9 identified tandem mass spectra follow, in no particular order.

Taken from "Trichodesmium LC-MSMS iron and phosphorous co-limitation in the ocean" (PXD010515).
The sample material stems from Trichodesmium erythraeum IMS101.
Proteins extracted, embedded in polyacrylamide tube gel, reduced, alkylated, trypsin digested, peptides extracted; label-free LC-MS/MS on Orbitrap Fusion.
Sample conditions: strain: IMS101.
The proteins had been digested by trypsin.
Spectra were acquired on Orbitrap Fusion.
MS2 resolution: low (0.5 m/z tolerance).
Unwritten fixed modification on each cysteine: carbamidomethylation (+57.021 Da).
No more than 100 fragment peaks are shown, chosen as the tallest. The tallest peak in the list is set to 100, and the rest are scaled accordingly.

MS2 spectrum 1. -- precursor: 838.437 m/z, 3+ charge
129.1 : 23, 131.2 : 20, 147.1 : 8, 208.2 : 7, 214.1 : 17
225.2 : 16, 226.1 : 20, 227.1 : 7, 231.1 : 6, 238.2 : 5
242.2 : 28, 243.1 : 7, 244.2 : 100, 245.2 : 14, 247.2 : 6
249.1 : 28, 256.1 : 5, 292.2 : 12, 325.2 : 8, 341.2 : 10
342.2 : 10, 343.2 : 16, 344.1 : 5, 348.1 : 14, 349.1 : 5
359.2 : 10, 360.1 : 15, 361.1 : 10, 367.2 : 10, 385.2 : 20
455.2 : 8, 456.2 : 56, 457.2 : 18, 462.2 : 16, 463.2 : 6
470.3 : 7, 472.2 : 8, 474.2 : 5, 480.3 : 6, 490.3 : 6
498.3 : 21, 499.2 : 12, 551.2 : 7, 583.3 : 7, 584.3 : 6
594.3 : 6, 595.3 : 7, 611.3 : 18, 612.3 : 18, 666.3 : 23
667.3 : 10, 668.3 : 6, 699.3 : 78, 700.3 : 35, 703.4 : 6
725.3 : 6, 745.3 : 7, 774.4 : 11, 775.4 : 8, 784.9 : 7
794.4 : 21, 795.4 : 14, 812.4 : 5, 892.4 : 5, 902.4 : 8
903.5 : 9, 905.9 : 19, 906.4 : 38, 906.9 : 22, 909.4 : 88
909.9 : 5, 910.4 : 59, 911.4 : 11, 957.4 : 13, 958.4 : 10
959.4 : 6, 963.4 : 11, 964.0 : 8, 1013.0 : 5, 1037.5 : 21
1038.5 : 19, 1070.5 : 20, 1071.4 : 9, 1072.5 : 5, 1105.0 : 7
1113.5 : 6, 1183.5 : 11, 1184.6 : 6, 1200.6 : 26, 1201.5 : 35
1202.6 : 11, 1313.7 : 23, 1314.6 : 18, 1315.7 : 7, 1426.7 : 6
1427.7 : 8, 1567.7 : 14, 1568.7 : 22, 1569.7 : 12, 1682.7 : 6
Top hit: IQTM(ox)VNPGTEIIYKPLPQDDPK
Certainty: 99%
Alternative assignments: n/a
Explained peaks:
- 244.2: y2
- 909.4: y8
- 699.3: y6
- 456.2: y4-H2O
- 906.4: y16++
- 700.3: y6 isotope
- 242.2: b2
- 1200.6: y10 or b11
- 1313.7: y11 or b12
- 129.1: y1-H2O
- 1037.5: y9
- 226.1: y2-H2O
- 1070.5: b10-NH3
- 214.1: a2
- 343.2: b3
- 225.2: b2-NH3
- 462.2: a4
- 963.4: y17++
- 1183.5: b11-NH3 or y10-NH3
- 341.2: y3-H2O
- 359.2: y3
- 1071.4: b10-NH3 isotope
- 325.2: b3-H2O
- 147.1: y1
- 472.2: b4-H2O
- 455.2: y8++
- 1426.7: y12
- 703.4: b6
- 490.3: b4
- 812.4: y7
- 474.2: y4
- 892.4: y8-NH3

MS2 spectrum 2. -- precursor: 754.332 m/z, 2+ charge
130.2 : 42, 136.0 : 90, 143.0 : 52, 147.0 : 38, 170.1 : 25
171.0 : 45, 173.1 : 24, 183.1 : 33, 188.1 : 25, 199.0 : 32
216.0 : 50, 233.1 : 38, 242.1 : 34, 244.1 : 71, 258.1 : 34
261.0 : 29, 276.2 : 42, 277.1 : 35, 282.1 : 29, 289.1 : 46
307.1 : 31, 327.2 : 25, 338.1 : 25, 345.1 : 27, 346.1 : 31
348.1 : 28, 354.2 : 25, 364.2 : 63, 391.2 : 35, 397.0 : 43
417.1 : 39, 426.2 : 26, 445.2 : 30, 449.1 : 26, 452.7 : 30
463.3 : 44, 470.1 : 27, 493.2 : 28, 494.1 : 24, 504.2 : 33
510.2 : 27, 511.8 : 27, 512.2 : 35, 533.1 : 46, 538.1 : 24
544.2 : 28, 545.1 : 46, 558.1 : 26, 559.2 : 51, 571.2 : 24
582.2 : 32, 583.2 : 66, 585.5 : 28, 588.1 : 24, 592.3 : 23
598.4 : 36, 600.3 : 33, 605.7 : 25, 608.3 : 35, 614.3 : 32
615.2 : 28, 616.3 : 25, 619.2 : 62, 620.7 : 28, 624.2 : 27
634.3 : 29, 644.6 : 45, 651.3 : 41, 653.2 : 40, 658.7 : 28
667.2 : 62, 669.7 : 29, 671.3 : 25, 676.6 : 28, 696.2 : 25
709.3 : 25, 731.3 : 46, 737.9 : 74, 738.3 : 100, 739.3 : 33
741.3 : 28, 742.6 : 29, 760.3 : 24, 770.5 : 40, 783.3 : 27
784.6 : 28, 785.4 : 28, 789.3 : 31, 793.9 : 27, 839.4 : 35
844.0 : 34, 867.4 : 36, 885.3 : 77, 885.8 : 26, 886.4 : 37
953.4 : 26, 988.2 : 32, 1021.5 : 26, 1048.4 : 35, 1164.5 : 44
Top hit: NTEDYFSFEVEK
Certainty: 99%
Alternative assignments: n/a
Explained peaks:
- 738.3: y6
- 136.0: Y immonium
- 885.3: y7
- 216.0: b2
- 276.2: y2
- 651.3: y5
- 147.0: y1
- 1048.4: y8
- 739.3: y6 isotope
- 504.2: y4
- 582.2: y9++
- 199.0: b2-NH3
- 634.3: y5-NH3
- 345.1: b3
- 188.1: a2
- 327.2: b3-H2O

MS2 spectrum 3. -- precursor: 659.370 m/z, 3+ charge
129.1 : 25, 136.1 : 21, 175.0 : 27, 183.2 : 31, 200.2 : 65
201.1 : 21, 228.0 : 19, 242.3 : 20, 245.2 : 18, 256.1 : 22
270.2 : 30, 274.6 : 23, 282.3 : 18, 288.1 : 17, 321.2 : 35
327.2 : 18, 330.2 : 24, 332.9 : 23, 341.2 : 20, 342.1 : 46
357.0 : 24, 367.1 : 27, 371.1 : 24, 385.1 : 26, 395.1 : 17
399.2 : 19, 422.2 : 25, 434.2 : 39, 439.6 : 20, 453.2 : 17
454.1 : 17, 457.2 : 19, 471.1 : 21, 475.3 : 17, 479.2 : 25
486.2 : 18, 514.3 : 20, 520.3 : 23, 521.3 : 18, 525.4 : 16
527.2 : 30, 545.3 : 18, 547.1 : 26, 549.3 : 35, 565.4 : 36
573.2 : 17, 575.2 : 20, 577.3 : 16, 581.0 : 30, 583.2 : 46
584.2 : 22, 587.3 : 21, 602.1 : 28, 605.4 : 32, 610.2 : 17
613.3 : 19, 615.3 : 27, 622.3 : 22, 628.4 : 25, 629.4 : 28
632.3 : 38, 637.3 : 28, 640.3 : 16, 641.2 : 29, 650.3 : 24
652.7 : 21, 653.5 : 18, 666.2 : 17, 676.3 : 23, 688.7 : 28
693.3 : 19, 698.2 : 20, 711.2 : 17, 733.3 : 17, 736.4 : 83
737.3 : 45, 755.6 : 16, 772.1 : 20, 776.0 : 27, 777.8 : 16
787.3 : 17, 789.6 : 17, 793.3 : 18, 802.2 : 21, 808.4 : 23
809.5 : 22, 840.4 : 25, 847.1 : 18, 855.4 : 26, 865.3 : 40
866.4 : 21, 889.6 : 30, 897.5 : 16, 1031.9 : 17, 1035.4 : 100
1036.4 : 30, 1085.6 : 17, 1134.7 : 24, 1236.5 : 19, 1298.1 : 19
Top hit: NLISSLLTVGLESQSLSSK
Certainty: 99%
Alternative assignments: n/a
Explained peaks:
- 1035.4: y10
- 736.4: y7
- 200.2: a2
- 737.3: y7 isotope
- 865.3: y8
- 434.2: y4
- 632.3: y6-NH3
- 321.2: y3
- 1036.4: y10 isotope
- 628.4: b6
- 866.4: y8 isotope
- 471.1: b9++
- 772.1: b15++
- 341.2: b3
- 228.0: b2

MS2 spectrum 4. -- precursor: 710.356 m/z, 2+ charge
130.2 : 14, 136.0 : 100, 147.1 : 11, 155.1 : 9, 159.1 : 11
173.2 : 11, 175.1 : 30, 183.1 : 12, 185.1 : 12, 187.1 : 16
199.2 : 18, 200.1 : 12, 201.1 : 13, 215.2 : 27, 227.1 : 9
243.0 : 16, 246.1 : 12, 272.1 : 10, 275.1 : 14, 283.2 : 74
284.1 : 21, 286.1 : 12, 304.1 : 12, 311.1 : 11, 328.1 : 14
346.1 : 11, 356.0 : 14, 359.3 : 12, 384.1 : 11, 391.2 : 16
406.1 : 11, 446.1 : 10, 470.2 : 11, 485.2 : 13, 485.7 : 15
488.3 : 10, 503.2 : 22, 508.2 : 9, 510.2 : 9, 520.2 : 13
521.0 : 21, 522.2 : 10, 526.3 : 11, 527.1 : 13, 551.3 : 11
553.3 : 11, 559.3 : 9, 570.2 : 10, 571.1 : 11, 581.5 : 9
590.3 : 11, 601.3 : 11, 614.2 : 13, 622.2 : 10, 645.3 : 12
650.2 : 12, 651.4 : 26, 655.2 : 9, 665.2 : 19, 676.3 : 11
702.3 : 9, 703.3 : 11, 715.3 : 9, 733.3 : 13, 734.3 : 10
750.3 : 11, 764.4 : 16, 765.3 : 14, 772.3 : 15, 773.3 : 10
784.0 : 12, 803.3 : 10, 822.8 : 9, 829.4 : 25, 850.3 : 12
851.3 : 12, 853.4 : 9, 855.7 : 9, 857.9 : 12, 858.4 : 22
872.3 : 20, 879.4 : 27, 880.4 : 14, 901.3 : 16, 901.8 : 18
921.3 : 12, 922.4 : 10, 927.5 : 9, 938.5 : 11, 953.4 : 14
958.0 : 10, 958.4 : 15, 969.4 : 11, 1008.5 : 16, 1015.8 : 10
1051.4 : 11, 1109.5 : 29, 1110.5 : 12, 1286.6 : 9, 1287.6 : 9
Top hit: YFTEDYLEIVK
Certainty: 99%
Alternative assignments: n/a
Explained peaks:
- 283.2: a2
- 1109.5: y9
- 879.4: y7
- 764.4: y6
- 1008.5: y8
- 880.4: y7 isotope
- 246.1: y2
- 359.3: y3
- 1110.5: y9 isotope
- 311.1: b2
- 147.1: y1
- 384.1: a3
- 601.3: y5
- 488.3: y4

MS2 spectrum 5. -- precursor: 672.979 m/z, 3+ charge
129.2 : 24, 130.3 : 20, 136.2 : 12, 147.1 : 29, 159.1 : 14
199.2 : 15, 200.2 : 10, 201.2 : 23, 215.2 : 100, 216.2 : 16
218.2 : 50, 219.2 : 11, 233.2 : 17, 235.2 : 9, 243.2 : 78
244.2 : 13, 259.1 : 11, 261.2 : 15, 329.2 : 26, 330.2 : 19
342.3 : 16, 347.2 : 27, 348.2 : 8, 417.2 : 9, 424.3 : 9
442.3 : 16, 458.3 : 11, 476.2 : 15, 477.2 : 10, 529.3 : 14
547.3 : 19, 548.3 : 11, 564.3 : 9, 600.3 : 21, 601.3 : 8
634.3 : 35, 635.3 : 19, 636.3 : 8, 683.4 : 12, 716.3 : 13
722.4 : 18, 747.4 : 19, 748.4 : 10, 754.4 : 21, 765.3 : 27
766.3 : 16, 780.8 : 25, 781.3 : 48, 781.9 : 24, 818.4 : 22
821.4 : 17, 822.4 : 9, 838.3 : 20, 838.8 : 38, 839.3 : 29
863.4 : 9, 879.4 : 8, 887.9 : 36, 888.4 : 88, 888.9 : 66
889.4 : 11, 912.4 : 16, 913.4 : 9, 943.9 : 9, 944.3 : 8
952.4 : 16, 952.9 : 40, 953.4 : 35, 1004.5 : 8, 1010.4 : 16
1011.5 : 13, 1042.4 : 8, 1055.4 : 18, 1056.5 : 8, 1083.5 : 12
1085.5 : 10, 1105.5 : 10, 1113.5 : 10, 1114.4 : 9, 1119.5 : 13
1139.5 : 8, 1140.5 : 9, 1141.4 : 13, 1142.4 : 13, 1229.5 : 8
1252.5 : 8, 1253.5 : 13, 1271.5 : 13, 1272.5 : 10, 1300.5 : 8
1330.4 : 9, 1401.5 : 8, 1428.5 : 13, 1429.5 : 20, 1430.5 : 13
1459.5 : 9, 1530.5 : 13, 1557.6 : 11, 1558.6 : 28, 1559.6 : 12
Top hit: IEVDTERDFFMSAEEAK
Certainty: 99%
Alternative assignments: n/a
Explained peaks:
- 215.2: a2
- 888.4: y15++
- 243.2: b2
- 218.2: y2
- 781.3: y13++
- 952.9: y16++
- 838.8: y14++
- 634.3: y6
- 147.1: y1
- 765.3: y7
- 347.2: y3
- 329.2: y3-H2O
- 547.3: y5
- 747.4: y7-H2O
- 635.3: y6 isotope
- 342.3: b3
- 766.3: y7 isotope
- 912.4: y8
- 476.2: y4
- 529.3: y5-H2O
- 683.4: b11-H2O++
- 458.3: y4-H2O
- 748.4: y7-H2O isotope
- 1105.5: b9
- 913.4: y8 isotope
- 1042.4: y9-NH3
- 1252.5: b10

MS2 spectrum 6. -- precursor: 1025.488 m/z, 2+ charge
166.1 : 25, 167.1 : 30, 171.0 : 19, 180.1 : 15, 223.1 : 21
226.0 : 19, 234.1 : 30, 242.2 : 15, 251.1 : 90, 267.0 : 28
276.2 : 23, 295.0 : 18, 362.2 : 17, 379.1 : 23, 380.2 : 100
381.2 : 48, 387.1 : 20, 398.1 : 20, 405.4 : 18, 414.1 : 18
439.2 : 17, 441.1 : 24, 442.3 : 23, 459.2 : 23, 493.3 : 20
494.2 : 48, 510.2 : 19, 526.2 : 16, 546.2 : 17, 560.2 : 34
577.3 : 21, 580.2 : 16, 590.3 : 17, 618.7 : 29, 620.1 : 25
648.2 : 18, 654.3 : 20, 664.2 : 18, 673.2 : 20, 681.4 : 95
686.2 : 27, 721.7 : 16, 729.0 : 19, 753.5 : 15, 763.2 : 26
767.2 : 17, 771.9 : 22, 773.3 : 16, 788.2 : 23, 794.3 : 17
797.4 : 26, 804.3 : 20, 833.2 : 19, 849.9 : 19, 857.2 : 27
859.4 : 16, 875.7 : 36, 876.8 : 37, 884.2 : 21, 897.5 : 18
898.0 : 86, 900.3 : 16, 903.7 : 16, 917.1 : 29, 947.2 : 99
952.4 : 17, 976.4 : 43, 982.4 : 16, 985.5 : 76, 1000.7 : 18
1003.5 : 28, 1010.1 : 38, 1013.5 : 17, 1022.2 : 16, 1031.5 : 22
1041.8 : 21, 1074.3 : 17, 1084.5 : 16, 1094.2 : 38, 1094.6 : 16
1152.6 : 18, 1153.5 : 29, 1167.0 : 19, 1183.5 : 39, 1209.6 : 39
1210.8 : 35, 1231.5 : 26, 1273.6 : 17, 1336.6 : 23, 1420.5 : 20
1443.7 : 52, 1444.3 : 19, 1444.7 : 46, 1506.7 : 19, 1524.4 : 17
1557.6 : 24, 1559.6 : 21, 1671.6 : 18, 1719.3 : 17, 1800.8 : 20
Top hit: IHEINPYCQVDLYETR
Certainty: 99%
Alternative assignments: n/a
Explained peaks:
- 380.2: b3
- 681.4: y5
- 251.1: b2
- 1443.7: y11
- 1183.5: y9
- 1557.6: y12
- 276.2: y2
- 223.1: a2
- 493.3: b4
- 387.1: y3-H2O
- 362.2: b3-H2O
- 590.3: b5-NH3
- 900.3: y14++

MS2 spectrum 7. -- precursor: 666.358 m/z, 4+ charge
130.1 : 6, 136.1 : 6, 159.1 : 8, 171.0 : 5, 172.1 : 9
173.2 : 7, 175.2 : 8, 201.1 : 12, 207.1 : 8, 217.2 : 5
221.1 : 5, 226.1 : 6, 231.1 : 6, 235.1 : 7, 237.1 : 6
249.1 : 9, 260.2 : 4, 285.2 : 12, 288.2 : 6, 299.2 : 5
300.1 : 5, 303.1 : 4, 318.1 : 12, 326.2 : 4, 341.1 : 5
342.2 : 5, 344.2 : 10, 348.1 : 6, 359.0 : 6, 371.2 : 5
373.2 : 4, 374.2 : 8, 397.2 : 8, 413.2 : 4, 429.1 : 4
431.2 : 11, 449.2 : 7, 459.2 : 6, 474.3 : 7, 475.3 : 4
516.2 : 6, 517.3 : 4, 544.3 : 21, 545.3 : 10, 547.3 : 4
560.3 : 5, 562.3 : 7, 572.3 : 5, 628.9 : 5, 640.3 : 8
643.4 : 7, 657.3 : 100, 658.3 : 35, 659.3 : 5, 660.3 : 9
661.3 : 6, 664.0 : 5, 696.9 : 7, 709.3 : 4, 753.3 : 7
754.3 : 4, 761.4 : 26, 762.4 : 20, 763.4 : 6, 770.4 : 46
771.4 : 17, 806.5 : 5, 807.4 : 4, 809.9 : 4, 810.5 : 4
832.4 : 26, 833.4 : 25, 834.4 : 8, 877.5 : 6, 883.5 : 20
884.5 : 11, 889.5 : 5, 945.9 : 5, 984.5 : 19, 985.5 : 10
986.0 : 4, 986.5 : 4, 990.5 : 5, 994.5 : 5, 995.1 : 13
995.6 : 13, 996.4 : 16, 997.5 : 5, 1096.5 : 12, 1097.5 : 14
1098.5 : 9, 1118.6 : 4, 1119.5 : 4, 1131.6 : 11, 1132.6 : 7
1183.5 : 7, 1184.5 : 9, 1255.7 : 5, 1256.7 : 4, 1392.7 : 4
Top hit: NGLEFNPNSAIIHHQLAYALAQIK
Certainty: 99%
Alternative assignments: n/a
Explained peaks:
- 657.3: b6-H2O
- 658.3: b6-H2O isotope
- 544.3: b5-NH3
- 285.2: b3
- 545.3: b5-NH3 isotope
- 172.1: b2
- 397.2: b4-NH3
- 696.9: y12++
- 643.4: y6
- 459.2: y4
- 877.5: y8
- 136.1: Y immonium
- 130.1: y1-NH3
- 990.5: y9
- 994.5: y18++
- 806.5: y7
- 572.3: y5
- 1255.7: y11
- 371.2: y3-NH3
- 1118.6: y10
- 1392.7: y12
- 1256.7: y11 isotope
- 260.2: y2

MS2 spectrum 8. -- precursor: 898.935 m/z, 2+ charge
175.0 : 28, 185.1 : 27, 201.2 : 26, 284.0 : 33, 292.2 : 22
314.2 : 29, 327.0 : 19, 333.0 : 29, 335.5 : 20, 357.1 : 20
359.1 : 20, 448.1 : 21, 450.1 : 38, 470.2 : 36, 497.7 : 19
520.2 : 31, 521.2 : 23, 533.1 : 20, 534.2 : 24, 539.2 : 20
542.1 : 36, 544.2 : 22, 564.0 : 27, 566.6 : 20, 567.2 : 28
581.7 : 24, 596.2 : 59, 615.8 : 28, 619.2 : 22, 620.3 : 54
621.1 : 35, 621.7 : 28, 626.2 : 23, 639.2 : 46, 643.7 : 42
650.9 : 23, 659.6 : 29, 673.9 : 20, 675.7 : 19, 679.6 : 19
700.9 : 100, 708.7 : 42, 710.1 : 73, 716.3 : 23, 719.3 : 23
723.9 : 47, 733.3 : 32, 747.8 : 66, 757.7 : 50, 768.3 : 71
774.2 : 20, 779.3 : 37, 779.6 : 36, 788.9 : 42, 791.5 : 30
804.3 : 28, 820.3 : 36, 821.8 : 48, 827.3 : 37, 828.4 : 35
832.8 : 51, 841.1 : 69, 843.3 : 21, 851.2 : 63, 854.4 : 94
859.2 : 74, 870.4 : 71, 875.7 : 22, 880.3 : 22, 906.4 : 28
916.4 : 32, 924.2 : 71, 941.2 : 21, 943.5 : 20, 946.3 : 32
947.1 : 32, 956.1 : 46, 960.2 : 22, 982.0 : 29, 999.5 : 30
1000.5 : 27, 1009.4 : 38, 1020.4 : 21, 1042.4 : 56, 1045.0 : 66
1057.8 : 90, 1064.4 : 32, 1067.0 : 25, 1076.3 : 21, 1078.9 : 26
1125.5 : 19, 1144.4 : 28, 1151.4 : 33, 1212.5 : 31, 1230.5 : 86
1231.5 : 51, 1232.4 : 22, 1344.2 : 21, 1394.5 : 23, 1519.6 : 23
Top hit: KGFAYSSGGDVYYQVR
Certainty: 90%
Alternative assignments: n/a
Explained peaks:
- 1230.5: y11
- 1231.5: y11 isotope
- 827.3: y6
- 999.5: y8
- 333.0: b3
- 567.2: b5
- 175.0: y1
- 615.8: y11++
- 539.2: a5
- 1125.5: y10-H2O

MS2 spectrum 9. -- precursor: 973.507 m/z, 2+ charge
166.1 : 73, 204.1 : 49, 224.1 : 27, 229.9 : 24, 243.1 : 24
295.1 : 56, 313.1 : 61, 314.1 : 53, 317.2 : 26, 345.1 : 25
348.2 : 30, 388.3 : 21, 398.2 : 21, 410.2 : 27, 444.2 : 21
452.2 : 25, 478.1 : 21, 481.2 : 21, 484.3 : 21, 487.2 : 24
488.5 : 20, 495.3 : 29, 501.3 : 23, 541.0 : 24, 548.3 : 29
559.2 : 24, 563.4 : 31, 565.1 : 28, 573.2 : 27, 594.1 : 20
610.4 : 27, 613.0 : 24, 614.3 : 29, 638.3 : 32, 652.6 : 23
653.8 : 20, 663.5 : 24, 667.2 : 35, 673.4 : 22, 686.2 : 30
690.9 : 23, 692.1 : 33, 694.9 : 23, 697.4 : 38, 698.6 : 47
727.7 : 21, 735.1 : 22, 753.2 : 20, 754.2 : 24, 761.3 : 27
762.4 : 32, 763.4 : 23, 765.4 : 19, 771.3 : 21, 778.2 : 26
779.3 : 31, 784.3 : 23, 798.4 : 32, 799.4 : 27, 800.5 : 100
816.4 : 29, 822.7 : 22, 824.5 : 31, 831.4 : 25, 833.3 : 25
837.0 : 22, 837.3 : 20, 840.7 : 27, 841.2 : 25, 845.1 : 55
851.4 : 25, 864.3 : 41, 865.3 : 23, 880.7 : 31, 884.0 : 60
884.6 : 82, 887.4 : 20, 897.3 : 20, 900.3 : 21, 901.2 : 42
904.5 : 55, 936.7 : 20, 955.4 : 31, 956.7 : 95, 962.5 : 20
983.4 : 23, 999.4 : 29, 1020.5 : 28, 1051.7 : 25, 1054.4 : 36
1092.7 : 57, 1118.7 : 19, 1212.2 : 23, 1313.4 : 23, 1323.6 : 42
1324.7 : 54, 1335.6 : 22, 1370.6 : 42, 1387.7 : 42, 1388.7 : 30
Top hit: VM(ox)PNTPATVGVGM(ox)SAIALGK
Certainty: 90%
Alternative assignments: n/a
Explained peaks:
- 204.1: y2
- 1387.7: y15
- 638.3: b6-H2O
- 1388.7: y15 isotope
- 610.4: y13++
- 317.2: y3
- 559.2: b5
- 501.3: y5
- 484.3: y5-NH3
- 388.3: y4
- 962.5: y10
- 1118.7: y12